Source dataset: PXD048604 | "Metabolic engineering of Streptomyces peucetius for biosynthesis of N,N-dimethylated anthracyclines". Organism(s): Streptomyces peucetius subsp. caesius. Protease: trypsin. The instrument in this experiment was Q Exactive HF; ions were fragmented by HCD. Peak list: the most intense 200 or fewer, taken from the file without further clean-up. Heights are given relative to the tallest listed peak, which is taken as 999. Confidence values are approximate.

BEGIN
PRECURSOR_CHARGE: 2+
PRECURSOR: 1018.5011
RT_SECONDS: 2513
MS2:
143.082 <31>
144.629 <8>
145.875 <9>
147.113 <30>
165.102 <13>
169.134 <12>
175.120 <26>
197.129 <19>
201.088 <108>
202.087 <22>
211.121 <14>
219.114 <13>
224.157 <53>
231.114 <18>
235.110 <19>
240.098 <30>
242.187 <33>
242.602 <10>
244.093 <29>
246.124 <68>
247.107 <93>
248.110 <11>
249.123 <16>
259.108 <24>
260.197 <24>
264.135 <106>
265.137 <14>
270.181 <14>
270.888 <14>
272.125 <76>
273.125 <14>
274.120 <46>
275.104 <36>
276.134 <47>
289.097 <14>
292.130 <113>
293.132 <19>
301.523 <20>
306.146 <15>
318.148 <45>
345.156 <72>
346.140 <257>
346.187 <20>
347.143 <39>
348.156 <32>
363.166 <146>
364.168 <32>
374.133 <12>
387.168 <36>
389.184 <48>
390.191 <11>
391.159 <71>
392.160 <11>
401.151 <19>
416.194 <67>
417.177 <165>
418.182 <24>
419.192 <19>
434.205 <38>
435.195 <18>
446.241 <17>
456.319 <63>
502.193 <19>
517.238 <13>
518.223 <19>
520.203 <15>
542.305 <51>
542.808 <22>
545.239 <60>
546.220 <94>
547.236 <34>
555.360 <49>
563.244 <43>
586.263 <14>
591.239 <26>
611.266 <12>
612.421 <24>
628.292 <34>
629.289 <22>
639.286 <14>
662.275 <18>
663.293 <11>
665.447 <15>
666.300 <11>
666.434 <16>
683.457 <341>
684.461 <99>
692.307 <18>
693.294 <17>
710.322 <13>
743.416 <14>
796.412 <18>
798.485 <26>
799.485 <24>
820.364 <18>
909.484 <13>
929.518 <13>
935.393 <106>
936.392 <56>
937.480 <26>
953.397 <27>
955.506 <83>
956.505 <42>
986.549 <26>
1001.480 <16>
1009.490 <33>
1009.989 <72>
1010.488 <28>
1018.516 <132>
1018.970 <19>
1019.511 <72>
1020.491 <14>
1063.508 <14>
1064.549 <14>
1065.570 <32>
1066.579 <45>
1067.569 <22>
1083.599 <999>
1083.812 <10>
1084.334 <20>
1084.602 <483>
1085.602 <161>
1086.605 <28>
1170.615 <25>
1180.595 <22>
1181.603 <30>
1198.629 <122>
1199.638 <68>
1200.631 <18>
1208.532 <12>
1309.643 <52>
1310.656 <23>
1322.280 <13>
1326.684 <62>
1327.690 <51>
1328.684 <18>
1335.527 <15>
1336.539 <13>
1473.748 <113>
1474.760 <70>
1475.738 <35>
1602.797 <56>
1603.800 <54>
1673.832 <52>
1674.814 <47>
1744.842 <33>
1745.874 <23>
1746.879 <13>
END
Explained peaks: 1083.60 is y10, 1084.60 is y10+i, 683.46 is y6, 346.14 is b3-NH3, 417.18 is b4-NH3, 1085.60 is y10+2i, 363.17 is b3, 1198.63 is y11, 1473.75 is y13, 292.13 is b2, 201.09 is int(AE), 264.14 is a2, 935.39 is b8-H2O, 684.46 is y6+i, 546.22 is b5-NH3, 272.13 is int(AAE), 345.16 is b3-H2O, 1009.99 is precursor-NH3^2, 391.16 is int(FQD), 1474.76 is y13+i, 1199.64 is y11+i, 416.19 is b4-H2O, 456.32 is y4, 1326.68 is y12, 545.24 is b5-H2O, 1602.80 is y14, 936.39 is b8-H2O+i, 1603.80 is y14+i, 1673.83 is y15, 1327.69 is y12+i, 542.31 is y10^2, 276.13 is int(FQ), 274.12 is b2-H2O, 1066.58 is y10-NH3, 563.24 is b5, 347.14 is b3-NH3+i, 434.21 is b4, 275.10 is b2-NH3, 628.29 is int(PGMDAR), 1009.49 is precursor-H2O^2, 242.19 is y2-H2O, 348.16 is int(AEF), 364.17 is b3+i, 143.08 is int(AA), 1181.60 is y11-NH3, 147.11 is y1, 244.09 is int(QD), 1010.49 is precursor-NH3^2+i, 1086.61 is y10+3i, 953.40 is b8, 798.49 is y7, 986.55 is y9, 260.20 is y2, 418.18 is b4-NH3+i, 799.49 is y7+i, 612.42 is y5, 629.29 is int(PGMDAR)+i, 542.81 is y10^2+i, 197.13 is int(PV), 235.11 is int(YA), 293.13 is b2+i, 419.19 is int(AAEF), 401.15 is int(DPGM), 820.36 is b7-H2O, 692.31 is b6-H2O, 1200.63 is y11+2i, 1328.68 is y12+2i, 693.29 is b6-NH3, 666.43 is y6-NH3, 520.20 is int(EFQD), 306.15 is int(YAA), 1335.53 is b12-H2O, 265.14 is a2+i, 1336.54 is b12-H2O+i, 710.32 is b6, 929.52 is y8, 169.13 is int(PV-CO), 392.16 is int(FQD)+i
Hits: {"QYAAEFQDPGMDARPVLK": "confident, 99%"}
PTMs: none
Elemental formula: C90H138N24O28S
Precursor error: +2.1 ppm
Intensity explained: 75%
Order not shown by the fragments: Q1-Y2, P15-V16